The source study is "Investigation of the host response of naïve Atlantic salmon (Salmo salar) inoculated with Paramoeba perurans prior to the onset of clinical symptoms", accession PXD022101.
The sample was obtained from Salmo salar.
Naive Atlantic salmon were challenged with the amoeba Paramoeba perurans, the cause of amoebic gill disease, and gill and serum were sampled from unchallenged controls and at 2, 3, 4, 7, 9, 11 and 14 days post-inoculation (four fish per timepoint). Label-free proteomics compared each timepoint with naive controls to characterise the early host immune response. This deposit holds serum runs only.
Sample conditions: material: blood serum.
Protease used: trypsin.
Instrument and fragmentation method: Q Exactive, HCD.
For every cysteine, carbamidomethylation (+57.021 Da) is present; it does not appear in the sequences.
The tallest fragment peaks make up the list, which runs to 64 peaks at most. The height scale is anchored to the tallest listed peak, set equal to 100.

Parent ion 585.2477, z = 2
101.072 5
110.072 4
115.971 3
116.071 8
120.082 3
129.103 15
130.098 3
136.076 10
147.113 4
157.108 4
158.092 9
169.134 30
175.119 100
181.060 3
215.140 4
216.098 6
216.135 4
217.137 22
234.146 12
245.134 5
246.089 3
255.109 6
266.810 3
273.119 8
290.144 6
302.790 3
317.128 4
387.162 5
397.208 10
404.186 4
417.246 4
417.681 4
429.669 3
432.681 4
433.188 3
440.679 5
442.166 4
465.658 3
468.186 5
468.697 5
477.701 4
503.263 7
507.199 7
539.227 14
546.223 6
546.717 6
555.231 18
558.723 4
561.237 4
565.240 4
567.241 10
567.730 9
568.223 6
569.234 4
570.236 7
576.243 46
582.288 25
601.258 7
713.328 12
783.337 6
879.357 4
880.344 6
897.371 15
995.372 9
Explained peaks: 175.119 = y1 | 576.243 = precursor-H2O++ | 158.092 = y1-NH3 | 995.372 = b9 | 273.119 = y2-NH3 | 503.263 = y4 | 216.098 = b2 | 880.344 = b8 | 290.144 = y2 | 101.072 = imm(Q) | 387.162 = y3-NH3 | 468.697 = y8-H2O++ | 404.186 = y3 | 157.108 = y1-H2O | 477.701 = y8++
Sequence: SQLGQDVNDR plus a calcium ion in place of two protons (+37.947 Da), site not determined - very likely; alternatively SQGLQDVNDR, carrying a calcium ion in place of two protons (+37.947 Da) at an undetermined site - long shot
These differ by one swap of neighbours.